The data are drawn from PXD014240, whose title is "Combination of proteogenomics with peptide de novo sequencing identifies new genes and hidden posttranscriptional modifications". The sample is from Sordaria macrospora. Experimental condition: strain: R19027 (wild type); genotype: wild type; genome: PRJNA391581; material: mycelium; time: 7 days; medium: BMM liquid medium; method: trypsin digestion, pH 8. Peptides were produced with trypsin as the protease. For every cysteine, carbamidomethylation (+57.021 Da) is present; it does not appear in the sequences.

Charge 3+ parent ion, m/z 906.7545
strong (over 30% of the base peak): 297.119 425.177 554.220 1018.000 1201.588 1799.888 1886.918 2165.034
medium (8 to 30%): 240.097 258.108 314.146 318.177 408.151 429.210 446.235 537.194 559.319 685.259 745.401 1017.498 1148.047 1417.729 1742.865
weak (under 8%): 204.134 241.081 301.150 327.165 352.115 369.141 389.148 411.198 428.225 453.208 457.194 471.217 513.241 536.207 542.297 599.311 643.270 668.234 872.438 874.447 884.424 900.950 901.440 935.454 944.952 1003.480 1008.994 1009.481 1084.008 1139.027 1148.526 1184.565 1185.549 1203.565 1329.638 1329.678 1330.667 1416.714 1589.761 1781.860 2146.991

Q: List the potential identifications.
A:
* (-17.03)-QGQQEMFSGPTQSKPTEEWIQNGK [99%]

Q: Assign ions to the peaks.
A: 204.134 y2, 240.097 internal QE-18, 258.108 internal QE, 297.119 b3, 301.150 y3-17, 314.146 internal GQQ, 318.177 y3, 327.165 internal PTQ, 389.148 internal QEM, 408.151 b4-17, 425.177 b4, 428.225 y4-18, 429.210 y4-17, 446.235 y4, 457.194 internal PTEE, 536.207 b5-18, 537.194 b5-17, 542.297 y5-17, 554.220 b5, 559.319 y5, 643.270 internal PTEEW, 668.234 b6-17, 685.259 b6, 745.401 y6, 874.447 y7, 935.454 y17-17^2, 1003.480 y8, 1008.994 y18-17^2, 1017.498 y18^2, 1018.000 y18^2 iso1, 1139.027 y20-17^2, 1184.565 y10-17, 1201.588 y10, 1329.678 y11, 1416.714 y12, 1417.729 y12 iso1, 1742.865 y15, 1799.888 y16, 1886.918 y17, 2165.034 y19

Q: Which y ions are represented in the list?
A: y2, y3, y4, y5, y6, y7, y8, y10, y11, y12, y15, y16, y17, y18 and y19.